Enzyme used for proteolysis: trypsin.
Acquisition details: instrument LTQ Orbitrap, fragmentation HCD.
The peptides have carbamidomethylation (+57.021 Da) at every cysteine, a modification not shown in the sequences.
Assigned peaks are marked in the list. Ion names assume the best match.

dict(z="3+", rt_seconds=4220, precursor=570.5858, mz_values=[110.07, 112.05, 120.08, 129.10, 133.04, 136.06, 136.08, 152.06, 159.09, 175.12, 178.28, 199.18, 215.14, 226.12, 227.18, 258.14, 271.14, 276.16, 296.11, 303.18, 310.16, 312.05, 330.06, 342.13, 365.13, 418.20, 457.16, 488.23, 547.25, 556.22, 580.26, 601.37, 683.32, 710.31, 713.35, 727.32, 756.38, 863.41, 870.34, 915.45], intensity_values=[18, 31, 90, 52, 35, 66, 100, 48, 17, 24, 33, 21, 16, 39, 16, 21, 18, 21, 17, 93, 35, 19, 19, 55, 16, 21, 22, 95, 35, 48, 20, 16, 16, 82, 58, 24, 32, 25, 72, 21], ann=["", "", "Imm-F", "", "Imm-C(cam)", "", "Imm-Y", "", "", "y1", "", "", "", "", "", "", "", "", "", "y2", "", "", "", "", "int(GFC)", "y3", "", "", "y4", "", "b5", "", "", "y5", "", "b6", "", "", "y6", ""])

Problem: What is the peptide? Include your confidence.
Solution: {"SKGFCFLCYEDQR": "high, 99%"}

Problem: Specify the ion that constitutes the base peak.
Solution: That peak, m/z 136.08, is Imm-Y: the immonium ion of tyrosine.

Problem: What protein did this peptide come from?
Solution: RNA-binding motif protein, X-linked 2 (Rbmx2, Q8R0F5), residues 76 to 88 (shared; other genes: 1).

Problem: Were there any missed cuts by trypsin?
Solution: 1, namely after K2.

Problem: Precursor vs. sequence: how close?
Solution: Calculated m/z 570.5852 implies an error of +1.1 ppm.